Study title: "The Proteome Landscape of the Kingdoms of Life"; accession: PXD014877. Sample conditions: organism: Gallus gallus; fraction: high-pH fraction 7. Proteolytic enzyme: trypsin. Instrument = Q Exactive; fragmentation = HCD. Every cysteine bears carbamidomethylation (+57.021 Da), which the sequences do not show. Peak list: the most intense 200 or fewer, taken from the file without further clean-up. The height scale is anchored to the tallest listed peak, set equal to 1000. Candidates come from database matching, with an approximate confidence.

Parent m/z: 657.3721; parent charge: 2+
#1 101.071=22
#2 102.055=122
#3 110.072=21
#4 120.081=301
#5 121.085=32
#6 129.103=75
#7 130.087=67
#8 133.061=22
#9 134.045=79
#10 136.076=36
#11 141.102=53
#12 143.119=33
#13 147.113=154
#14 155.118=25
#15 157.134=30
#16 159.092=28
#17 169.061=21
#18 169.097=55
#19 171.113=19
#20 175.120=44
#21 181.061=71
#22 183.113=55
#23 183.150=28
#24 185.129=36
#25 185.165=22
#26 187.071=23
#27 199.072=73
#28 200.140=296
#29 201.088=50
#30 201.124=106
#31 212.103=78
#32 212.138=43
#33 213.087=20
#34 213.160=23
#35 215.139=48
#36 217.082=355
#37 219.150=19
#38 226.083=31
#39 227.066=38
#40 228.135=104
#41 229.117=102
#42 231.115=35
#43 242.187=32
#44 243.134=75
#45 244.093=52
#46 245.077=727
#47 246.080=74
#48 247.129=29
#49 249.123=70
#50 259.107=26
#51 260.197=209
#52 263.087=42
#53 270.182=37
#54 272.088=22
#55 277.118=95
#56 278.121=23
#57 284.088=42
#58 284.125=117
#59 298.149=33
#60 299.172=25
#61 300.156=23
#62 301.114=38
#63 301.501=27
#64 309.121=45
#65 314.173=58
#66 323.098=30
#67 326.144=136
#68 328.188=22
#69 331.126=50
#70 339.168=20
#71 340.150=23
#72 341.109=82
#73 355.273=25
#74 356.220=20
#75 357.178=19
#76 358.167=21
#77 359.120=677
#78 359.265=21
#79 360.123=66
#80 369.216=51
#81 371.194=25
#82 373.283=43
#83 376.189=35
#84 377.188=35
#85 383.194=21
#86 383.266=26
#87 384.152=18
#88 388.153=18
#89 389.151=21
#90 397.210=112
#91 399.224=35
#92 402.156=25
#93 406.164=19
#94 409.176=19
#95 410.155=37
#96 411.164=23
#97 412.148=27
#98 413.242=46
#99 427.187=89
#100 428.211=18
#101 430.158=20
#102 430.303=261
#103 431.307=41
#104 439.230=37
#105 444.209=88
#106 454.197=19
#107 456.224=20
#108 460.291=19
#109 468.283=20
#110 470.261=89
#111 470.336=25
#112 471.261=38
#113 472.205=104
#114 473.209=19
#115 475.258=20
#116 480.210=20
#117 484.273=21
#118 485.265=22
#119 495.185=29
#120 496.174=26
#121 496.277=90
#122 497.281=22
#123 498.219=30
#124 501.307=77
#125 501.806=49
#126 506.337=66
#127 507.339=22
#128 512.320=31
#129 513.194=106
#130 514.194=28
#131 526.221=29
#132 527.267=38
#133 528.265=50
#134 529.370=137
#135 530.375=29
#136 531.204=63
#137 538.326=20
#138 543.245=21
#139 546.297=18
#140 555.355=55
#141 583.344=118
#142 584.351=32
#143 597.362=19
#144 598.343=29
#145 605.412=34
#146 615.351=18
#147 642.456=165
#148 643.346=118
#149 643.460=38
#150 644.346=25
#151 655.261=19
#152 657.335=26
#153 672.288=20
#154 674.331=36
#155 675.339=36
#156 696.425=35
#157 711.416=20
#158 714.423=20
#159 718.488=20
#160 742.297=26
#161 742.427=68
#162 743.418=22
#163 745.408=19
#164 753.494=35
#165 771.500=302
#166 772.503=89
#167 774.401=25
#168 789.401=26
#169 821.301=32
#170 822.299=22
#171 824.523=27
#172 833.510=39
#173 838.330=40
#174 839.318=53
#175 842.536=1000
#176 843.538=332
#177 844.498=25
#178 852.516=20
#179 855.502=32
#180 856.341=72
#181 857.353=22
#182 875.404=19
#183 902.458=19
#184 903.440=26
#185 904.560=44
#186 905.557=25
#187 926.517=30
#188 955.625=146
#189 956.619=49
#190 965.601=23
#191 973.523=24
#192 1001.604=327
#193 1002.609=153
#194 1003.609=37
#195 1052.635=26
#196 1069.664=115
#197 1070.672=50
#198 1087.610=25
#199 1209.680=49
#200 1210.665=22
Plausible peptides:
* DENIAELVGILK (99%)
Formula: C58H100N14O20
Calculated monoisotopic mass: 1312.7238 Da
Precursor mass error: +4.4 ppm
Matched intensity: 54%
Cleavages seen: 10 of 11
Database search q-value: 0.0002
From protein: Protein associated with LIN7 2, MAGUK p55 family member (MPP6, A0A8V0X5I3)
Residues: 117-128
Protein's organism: Gallus gallus
Stretches of unproven order: D1-E2
Matched peaks:
- y8, 842.536
- b2, 245.077
- b3, 359.120
- a2, 217.082
- y8 isotope, 843.538
- y7, 771.500
- int NI-CO, 200.140
- y4, 430.303
- y2, 260.197
- y6, 642.456
- y1, 147.113
- y9, 955.625
- y5, 529.370
- immonium E, 102.055
- y10, 1069.664
- int NI, 228.135
- b4, 472.205
- y7 isotope, 772.503
- a4, 444.209
- b3-H2O, 341.109
- int EL, 243.134
- y1-H2O, 129.103
- b2 isotope, 246.080
- y1-NH3, 130.087
- b3 isotope, 360.123
- int IAE, 314.173
- int EN, 244.093
- int AE, 201.088
- y10 isotope, 1070.672
- a3, 331.126
- int EL-CO, 215.139
- int AELV, 413.242
- y3, 373.283
- y4 isotope, 431.307
- y6 isotope, 643.460
- b2-H2O, 227.066
- int LVG, 270.182
- int IA, 185.129
- y7-H2O, 753.494
- int ELVG, 399.224
- int GI-CO, 143.119
- y2-H2O, 242.187
- int EN-H2O, 226.083
- int IA-CO, 157.134
- b5-NH3, 526.221
- y5 isotope, 530.375
- y8-H2O, 824.523
- int LVGI, 383.266
- y10-NH3, 1052.635
- int NIA, 299.172
- y3-H2O, 355.273
- int LV, 213.160
- int LV-CO, 185.165
- b5, 543.245
- int ENI-H2O, 339.168
- b6, 672.288
- b4-H2O, 454.197
- b6-NH3, 655.261
- b4 isotope, 473.209
- int GI, 171.113
- int ENI, 357.178